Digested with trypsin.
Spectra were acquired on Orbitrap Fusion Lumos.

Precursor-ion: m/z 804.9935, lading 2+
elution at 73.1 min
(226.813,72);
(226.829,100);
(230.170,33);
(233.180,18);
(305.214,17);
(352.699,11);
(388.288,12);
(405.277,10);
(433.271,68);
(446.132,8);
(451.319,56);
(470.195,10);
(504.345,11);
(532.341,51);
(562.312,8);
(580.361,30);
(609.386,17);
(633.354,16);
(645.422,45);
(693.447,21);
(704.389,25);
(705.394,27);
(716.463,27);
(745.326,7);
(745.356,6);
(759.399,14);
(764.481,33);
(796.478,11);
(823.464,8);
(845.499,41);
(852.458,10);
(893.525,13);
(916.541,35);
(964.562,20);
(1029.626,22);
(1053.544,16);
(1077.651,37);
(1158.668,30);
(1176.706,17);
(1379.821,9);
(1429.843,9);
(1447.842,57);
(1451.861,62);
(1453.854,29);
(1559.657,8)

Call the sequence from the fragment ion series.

A neutral mass of 1607.972 Da follows from the precursor at m/z 804.9935 with charge 2+.

y ladder (C-terminus first), start = water + proton (19.018):
y1 451.319: +432.301 = K(+304.21)
y2 580.361: +129.042 = E
y3 693.447: +113.086 = L/I
y4 764.481: +71.034 = A
y5 893.525: +129.044 = E
y6 964.562: +71.037 = A
y7 1077.651: +113.089 = L/I
y8 1176.706: +99.055 = V
Taking the last y ion from MH+ leaves 432.27 = Q with the terminal +304.21

b ladder (N-terminus first), start = proton (1.007):
b1 433.271: +432.264 = Q with the terminal +304.21
b2 532.341: +99.070 = V
b3 645.422: +113.081 = L/I
b4 716.463: +71.041 = A
b5 845.499: +129.036 = E
b6 916.541: +71.042 = A
b7 1029.626: +113.085 = L/I
b8 1158.668: +129.042 = E
Delta (MH+ - H2O - last b): 432.30 = K(+304.21)

Calculated mass 1607.974 Da; matched peptide [TMTpro]-QVLAEALEK[TMTpro]. The ladders do not distinguish L from I.

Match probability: 99%
Peak annotations: 451.319 is y1 +K[TMTpro]; 580.361 is y2 +E; 693.447 is y3 +L; 764.481 is y4 +A; 893.525 is y5 +E; 964.562 is y6 +A; 1077.651 is y7 +L; 1176.706 is y8 +V; 433.271 is b1 +[TMTpro]-Q; 532.341 is b2 +V; 645.422 is b3 +L; 716.463 is b4 +A; 845.499 is b5 +E; 916.541 is b6 +A; 1029.626 is b7 +L; 1158.668 is b8 +E; 405.277 is a1; 504.345 is a2; 796.478 is precursor-17^2; 305.214 is tag ion